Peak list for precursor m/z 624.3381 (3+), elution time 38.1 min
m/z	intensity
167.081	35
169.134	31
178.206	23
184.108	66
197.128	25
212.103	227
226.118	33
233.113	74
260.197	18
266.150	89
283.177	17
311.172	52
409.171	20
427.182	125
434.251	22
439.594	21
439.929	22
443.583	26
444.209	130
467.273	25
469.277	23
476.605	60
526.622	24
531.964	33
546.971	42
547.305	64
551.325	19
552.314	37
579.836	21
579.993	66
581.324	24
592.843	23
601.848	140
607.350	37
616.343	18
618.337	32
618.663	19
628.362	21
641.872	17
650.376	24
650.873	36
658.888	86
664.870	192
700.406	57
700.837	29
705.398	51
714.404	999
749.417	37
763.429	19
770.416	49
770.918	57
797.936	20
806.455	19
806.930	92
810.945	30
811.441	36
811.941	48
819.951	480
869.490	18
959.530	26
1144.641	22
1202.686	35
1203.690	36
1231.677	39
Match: VPSGKSYIRLTPQPNVD
Assignment confidence: 99%
PTMs: none
Chemical formula: C83H135N23O26
Calculated mass: 1869.9949 Da
Precursor mass error: -1.3 ppm
Share of listed intensity explained: 67%
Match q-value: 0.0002
Measured neutral mass: 1869.992 Da
Order not shown by the fragments: V1-P2, S3-K5, S6-L10, P14-N15
Assigned peaks:
y2+	233.113
y4+	444.209
b2+	197.128
b5+	469.277
b10++	551.325
b11+	1202.686
b11++	601.848
b12++	650.376
b13++	714.404
b15++	819.951
b16++	869.490
y4-NH3+	427.182
b3-H2O+	266.150
b11-H2O++	592.843
b13-H2O++	705.398
b15-H2O++	810.945
b15-NH3++	811.441
a2+	169.134
prec-H2O+++	618.337
prec-NH3+++	618.663
internal PN-CO	184.108
internal PN	212.103
internal PQ	226.118
internal PNV	311.172
b12++ isotope	650.873
b15-NH3++ isotope	811.941
b11+ isotope	1203.690

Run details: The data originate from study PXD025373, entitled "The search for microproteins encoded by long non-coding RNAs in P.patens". Taxonomy: Physcomitrium patens. Peptidomic mass spectrometry of the moss Physcomitrella patens was used to validate translation of small open reading frames predicted in long non-coding RNAs. The sample: material: gametophore; extract: endogenous peptides. No protease step here; the peptides were measured undigested. Fragmentation by HCD; spectra measured on Q Exactive HF.